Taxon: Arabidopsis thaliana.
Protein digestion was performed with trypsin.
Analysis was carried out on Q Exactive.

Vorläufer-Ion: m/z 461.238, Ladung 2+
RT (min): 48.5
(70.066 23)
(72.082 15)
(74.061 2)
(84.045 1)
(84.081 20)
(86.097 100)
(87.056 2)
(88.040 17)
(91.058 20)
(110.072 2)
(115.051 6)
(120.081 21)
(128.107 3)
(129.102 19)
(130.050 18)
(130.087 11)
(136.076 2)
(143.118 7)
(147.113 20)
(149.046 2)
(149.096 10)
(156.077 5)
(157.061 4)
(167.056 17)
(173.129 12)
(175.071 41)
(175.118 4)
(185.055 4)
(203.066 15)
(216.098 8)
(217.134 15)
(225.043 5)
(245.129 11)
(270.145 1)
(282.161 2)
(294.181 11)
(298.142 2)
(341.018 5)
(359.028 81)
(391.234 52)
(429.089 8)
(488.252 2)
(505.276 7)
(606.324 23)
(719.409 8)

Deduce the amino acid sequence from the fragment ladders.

Precursor at m/z 461.238 and 2+, hence neutral mass 920.461 Da.

y ladder from the C-terminus, baseline water + proton = 19.018:
y1 147.113: +128.095 = K
y2 294.181: +147.068 = F
y3 391.234: +97.053 = P
y4 505.276: +114.042 = N
y5 606.324: +101.048 = T
y6 719.409: +113.085 = L/I
Going from the last y ion to the whole peptide (MH+): 202.06 = a gap that may be A + M, or D + S (this step gives no order)

The steps fix [202.06]LTNPFK, where a mass stands for residues that they leave open. Read L as L or I.

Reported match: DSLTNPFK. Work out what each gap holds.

- DS: calculated 202.059, observed 202.06
Calculated mass 920.460 Da; observed 920.461 Da.

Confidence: very strong, 99%
Marked peaks: 70.066 [immonium P]; 74.061 [immonium T]; 84.081 [immonium K-NH3]; 86.097 [immonium L/I]; 87.056 [immonium N]; 88.040 [a1]; 120.081 [immonium F]; 129.102 [y1-H2O]; 130.087 [y1-NH3]; 147.113 [y1]; 175.071 [a2]; 185.055 [b2-H2O]; 203.066 [b2]; 216.098 [internal-TN]; 217.134 [internal-PF-CO]; 245.129 [internal-PF]; 294.181 [y2]; 298.142 [b3-H2O]; 391.234 [y3]; 488.252 [y4-NH3]; 505.276 [y4]; 606.324 [y5]; 719.409 [y6]